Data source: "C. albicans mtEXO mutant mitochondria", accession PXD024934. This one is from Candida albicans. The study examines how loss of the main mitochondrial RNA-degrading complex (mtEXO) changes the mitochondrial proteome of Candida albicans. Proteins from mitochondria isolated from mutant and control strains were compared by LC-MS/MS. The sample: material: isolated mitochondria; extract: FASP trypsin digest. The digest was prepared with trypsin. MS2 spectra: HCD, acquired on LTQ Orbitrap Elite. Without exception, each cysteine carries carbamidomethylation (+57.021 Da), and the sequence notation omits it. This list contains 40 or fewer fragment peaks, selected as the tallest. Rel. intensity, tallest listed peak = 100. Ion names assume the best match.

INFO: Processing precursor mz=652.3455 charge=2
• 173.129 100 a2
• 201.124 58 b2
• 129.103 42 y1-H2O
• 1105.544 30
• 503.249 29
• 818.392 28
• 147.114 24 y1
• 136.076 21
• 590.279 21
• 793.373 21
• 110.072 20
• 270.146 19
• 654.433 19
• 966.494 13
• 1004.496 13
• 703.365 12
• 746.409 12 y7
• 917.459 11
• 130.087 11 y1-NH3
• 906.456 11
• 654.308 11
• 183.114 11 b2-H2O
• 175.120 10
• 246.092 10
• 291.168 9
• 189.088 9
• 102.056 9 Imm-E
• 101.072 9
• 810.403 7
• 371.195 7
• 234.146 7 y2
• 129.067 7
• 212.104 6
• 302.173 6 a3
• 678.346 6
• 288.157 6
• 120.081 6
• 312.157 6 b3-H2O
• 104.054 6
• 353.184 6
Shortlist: {"ISEVEPNLSTSK": "fairly confident, 90%"}
Mods: none | Elemental formula: C55H94N14O22 | Calculated monoisotopic mass: 1302.6667 Da | Error: +7.5 ppm | Share of listed intensity explained: 43% | Protein: Golgi SNAP receptor complex member 1 (CAALFM_C701740CA, Q5AGY7) | Protein positions: 72-83 | Protein's organism: Candida albicans | Order not shown by the fragments: I1-S2, E3-E5, P6-T10